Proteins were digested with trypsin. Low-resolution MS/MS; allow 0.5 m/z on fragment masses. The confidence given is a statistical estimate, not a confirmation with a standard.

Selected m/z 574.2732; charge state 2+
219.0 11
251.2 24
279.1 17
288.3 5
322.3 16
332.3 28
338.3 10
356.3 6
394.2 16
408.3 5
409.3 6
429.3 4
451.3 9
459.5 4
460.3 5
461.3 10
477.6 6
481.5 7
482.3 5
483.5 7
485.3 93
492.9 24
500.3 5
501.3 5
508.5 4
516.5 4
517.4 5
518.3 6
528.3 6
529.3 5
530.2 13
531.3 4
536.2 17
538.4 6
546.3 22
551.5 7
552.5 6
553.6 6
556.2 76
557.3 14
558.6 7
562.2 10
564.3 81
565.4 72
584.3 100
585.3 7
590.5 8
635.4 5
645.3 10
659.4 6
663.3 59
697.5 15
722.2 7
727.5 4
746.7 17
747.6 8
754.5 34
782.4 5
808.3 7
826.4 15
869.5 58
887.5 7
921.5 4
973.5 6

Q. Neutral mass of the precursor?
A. 1146.532 Da, calculated as (m/z − 1.00728) × 2.

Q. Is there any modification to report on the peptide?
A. No, none.

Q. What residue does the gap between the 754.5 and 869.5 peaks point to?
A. The distance between the peaks is 115.0, which fits the residue mass of aspartate (D), 115.0.

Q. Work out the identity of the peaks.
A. 322.3 -> y2 +FR | 485.3 -> y3 +Y | 584.3 -> y4 +V | 697.5 -> y5 +L | 754.5 -> y6 +G | 869.5 -> y7 +D | 279.1 -> b2 +DY | 394.2 -> b3 +D | 451.3 -> b4 +G | 564.3 -> b5 +L | 663.3 -> b6 +V | 826.4 -> b7 +Y | 973.5 -> b8 +F | 546.3 -> b5-H2O | 645.3 -> b6-H2O | 808.3 -> b7-H2O | 251.2 -> a2 | 635.4 -> a6 | 585.3 -> y4 iso1

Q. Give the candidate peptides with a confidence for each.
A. DYDGLVYFR, 99%